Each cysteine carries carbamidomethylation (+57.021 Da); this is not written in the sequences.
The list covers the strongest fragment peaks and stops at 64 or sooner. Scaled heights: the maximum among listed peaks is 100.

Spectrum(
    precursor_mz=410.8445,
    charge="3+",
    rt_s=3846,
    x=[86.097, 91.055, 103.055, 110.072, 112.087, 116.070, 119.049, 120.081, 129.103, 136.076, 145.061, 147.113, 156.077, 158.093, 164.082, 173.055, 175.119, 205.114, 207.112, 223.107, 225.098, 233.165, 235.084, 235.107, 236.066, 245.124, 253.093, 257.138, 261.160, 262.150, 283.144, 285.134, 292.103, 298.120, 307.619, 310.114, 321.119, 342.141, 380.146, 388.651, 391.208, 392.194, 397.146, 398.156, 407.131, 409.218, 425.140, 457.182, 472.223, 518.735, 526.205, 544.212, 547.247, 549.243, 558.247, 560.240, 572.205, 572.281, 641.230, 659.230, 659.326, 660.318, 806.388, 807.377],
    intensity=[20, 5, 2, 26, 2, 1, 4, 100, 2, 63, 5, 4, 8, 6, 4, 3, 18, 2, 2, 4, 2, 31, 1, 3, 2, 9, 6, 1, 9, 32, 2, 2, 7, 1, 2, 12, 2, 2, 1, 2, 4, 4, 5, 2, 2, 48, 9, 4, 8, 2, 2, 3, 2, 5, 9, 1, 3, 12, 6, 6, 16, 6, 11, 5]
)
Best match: N[Deamidated]GDHFSYFSR
Match confidence: 0.99
PTMs: deamidation on N1; Calculated mass: 1229.5102 Da; Precursor mass error: +1.2 ppm; Share of listed intensity explained: 73%; From protein: DNA ligase 3 (LIG3, P49916); Protein's organism: Homo sapiens; Precursor neutral mass: 1229.512 Da; Residues the ladder does not order: none
Identified fragments: 175.119 y1 | 262.150 y2 | 409.218 y3 | 205.114 y3++ | 572.281 y4 | 806.388 y6 | 472.223 y7++ | 558.247 y9++ | 173.055 b2 | 425.140 b4 | 572.205 b5 | 158.093 y1-NH3 | 245.124 y2-NH3 | 391.208 y3-H2O | 392.194 y3-NH3 | 549.243 y9-H2O++ | 407.131 b4-H2O | 641.230 b6-H2O | 321.119 b6-H2O++ | 145.061 a2 | 397.146 a4 | 544.212 a5 | 207.112 internal-FS-CO | 225.098 internal-DH-CO | 235.107 internal-FS | 253.093 internal-DH | 257.138 internal-HF-CO | 285.134 internal-HF | 310.114 internal-GDH | 457.182 internal-GDHF | 110.072 imm. H | 112.087 imm. R-NH3 | 120.081 imm. F | 136.076 imm. Y

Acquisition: The sample derives from Homo sapiens. Sample conditions: strain: LoVo. For digestion, trypsin was used. Precursors were fragmented using HCD.